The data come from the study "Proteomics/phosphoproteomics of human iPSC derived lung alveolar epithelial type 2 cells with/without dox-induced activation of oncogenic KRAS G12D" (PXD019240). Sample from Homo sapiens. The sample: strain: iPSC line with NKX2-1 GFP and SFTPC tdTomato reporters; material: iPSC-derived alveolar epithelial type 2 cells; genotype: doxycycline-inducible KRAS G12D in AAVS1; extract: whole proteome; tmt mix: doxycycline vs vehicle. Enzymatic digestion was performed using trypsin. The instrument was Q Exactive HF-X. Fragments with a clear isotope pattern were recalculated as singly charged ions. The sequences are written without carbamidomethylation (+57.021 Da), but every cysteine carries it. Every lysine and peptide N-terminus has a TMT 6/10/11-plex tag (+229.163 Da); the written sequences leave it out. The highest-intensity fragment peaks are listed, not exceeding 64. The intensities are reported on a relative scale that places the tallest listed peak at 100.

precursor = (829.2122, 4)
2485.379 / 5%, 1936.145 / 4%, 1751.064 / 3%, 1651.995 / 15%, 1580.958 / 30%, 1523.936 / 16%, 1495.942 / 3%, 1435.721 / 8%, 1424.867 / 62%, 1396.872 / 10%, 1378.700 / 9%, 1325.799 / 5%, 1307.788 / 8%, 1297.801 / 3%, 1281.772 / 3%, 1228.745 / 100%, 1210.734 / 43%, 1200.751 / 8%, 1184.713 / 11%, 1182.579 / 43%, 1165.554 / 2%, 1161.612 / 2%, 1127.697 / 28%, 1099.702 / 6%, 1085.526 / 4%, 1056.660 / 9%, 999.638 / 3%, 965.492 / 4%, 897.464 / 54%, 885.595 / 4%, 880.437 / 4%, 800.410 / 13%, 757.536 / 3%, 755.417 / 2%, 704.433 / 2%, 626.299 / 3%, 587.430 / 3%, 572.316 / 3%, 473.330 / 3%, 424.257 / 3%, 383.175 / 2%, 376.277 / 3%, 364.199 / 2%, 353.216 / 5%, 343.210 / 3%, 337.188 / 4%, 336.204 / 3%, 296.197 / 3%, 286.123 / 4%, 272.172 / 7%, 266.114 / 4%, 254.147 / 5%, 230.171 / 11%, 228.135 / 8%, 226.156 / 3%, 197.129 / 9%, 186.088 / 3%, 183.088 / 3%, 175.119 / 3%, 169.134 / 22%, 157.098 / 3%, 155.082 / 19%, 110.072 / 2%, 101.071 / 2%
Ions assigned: y(1) +R (175.119), y(2) +P (272.172), y(3) +A (343.210), y(5) +TQ (572.316), y(7) +PM (800.410), y(8) +P (897.464), y(10) +GM (1085.526), y(11) +P (1182.579), y(13) +PV (1378.700), y(14) +G (1435.721), b(1) +K (587.430), b(3) +AV (757.536), b(4) +Q (885.595), b(6) +GG (999.638), b(7) +G (1056.660), b(8) +A (1127.697), b(9) +T (1228.745), b(10) +P (1325.799), b(11) +V (1424.867), b(12) +V (1523.936), b(13) +G (1580.958), b(14) +A (1651.995), b(15) +V (1751.064), b(17) +QG (1936.145), y(8)-NH3 (880.437), y(11)-NH3 (1165.554), b(9)-H2O (1210.734), b(10)-H2O (1307.788), a(8) (1099.702), a(9) (1200.751), a(10) (1297.801), a(11) (1396.872), a(12) (1495.942), internal GP (155.082), internal VG (157.098), internal PV-CO (169.134), internal QG (186.088), internal PV (197.129), internal VQ (228.135), internal PGM (286.123), internal PVV (296.197), internal PGMP (383.175), internal PVVGA (424.257), internal PPMTQA (626.299), immonium Q (101.071), cleaved tag (230.171)
Proposed peptide: KAVQGGGATPVVGAVQGPVPGMPPMTQAPR - 99%
Calculated mass: 3312.8205 Da; Precursor mass error: -0.2 ppm; Matched intensity: 90%; Cleavages seen: 23 of 29; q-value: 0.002; Organism: Homo sapiens